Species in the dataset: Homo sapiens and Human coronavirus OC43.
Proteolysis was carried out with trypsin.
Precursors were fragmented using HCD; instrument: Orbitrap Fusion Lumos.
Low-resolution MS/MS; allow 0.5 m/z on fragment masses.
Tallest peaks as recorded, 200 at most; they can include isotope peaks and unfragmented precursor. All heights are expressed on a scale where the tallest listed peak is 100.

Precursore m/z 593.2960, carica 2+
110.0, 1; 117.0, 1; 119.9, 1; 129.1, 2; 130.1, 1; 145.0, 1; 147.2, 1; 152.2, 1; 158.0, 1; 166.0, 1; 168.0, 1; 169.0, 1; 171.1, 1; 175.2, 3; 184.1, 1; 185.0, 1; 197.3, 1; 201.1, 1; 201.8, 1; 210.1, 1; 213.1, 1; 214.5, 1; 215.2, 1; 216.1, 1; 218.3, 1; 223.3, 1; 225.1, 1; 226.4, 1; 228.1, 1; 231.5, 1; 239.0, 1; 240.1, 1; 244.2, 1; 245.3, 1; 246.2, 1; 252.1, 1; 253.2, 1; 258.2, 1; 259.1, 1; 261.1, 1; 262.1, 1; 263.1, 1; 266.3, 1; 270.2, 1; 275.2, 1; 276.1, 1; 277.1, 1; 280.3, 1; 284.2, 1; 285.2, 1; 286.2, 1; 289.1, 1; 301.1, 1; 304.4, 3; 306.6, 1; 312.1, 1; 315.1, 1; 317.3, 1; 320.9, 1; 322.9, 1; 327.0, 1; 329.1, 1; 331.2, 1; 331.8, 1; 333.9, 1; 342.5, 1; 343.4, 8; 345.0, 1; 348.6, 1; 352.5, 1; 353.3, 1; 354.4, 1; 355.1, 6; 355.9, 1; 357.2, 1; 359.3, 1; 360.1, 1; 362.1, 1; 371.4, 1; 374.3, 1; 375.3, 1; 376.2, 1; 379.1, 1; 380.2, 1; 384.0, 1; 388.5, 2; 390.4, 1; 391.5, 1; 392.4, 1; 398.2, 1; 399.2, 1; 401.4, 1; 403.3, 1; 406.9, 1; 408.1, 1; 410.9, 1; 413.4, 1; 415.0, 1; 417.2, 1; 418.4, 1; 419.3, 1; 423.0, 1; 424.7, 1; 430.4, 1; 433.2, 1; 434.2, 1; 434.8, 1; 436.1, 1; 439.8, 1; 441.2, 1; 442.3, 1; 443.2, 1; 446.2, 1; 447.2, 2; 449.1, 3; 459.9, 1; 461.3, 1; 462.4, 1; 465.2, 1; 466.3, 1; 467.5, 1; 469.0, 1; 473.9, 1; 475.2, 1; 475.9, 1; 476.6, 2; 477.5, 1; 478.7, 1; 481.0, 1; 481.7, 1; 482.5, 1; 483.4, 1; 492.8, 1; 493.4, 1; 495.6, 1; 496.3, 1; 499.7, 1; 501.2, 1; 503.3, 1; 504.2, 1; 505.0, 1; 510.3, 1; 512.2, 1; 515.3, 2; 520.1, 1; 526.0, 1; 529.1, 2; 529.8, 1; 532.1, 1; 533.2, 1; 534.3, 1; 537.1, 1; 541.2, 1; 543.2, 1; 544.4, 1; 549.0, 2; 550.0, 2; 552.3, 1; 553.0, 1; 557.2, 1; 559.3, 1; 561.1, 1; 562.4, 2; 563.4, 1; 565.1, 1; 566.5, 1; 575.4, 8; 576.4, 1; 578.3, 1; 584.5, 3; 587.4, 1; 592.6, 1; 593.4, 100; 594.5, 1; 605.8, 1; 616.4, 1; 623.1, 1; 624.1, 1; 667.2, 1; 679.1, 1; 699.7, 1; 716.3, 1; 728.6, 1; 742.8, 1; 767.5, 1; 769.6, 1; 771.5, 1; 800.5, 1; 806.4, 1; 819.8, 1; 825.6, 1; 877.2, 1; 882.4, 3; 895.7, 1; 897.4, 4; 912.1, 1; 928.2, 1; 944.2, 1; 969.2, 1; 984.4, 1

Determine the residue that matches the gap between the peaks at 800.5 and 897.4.
With a residue mass of 97.1, proline (P) matches the gap of 96.9.

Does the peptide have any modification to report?
None.

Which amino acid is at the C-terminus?
K, that is, lysine.

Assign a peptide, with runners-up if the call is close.
GSGSPTHSLSQK
Estimated confidence: 99%

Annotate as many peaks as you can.
  147.2 y1
  275.2 y2
  362.1 y3
  562.4 y5
  800.5 y7
  897.4 y8
  449.1 y8^2
  145.0 b2
  289.1 b4
  184.1 b3-H2O
  806.4 b9-H2O
  117.0 a2
  261.1 a4
  584.5 prec-H2O^2
  110.0 imm H
  563.4 y5 13C

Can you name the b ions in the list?
b2 and b4.

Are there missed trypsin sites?
None were missed.

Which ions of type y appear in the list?
y1, y2, y3, y5, y7 and y8.